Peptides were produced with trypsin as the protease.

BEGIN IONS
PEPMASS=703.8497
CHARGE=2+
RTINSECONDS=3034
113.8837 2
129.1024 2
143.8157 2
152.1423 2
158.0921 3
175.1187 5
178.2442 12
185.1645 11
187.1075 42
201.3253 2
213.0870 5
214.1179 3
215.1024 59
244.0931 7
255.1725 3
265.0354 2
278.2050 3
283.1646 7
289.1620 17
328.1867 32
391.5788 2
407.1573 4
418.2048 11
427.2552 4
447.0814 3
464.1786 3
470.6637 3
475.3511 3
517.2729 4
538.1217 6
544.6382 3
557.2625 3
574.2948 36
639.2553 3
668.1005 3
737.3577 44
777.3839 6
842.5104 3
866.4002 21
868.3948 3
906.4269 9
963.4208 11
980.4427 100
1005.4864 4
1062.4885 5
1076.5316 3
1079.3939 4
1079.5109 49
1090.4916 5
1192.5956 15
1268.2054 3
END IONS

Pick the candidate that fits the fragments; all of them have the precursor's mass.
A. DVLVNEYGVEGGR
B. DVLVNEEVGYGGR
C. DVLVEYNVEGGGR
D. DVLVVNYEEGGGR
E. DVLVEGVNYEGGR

A, namely DVLVNEYGVEGGR.

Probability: 99%
Peak labels:
158.0921	y1-NH3
175.1187	y1
187.1075	a2
214.1179	internal VN
215.1024	b2
244.0931	internal NE
289.1620	y3
328.1867	b3
407.1573	internal NEY
418.2048	y4
427.2552	b4
464.1786	internal NEYG
517.2729	y5
557.2625	y6-NH3
574.2948	y6
737.3577	y7
866.4002	y8
963.4208	y9-NH3
980.4427	y9
1062.4885	y10-NH3
1079.5109	y10
1192.5956	y11